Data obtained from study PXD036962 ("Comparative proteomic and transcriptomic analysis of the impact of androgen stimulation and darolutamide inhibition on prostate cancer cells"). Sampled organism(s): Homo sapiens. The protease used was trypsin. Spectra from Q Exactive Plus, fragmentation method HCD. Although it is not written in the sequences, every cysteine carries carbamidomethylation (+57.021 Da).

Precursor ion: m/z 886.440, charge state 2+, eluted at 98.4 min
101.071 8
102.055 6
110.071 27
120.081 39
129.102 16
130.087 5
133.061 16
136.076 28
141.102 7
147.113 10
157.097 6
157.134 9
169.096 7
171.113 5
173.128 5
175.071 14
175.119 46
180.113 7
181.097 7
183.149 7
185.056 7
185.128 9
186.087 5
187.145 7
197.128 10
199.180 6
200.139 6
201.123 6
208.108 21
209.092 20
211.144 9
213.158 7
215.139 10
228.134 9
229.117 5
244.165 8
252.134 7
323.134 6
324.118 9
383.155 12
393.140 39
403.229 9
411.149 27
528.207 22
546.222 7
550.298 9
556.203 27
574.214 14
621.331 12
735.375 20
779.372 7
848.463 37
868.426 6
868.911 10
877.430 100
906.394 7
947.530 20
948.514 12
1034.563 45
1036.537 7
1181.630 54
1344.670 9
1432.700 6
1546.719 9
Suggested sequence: QPDSYFSVLNAFIDR (almost certain, 99%)
Modifications: none
Molecular formula: C81H118N20O25
Intensity explained: 59%
Species: Homo sapiens
Precursor neutral mass: 1770.865 Da
Interpreted peaks: 175.12 = y1+; 403.23 = y3+; 550.30 = y4+; 621.33 = y5+; 735.38 = y6+; 848.46 = y7+; 947.53 = y8+; 1034.56 = y9+; 1181.63 = y10+; 208.11 = b2-H2O+; 209.09 = b2-NH3+; 323.13 = b3-H2O+; 324.12 = b3-NH3+; 411.15 = b4-NH3+; 574.21 = b5-NH3+; 906.39 = b8-H2O+; 101.07 = a1+; 877.43 = p-H2O++; 186.09 = NA internal; 200.14 = LN-CO internal; 201.12 = ID-CO internal; 213.16 = VL internal; 228.13 = LN internal; 229.12 = ID internal; 120.08 = immonium F; 136.08 = immonium Y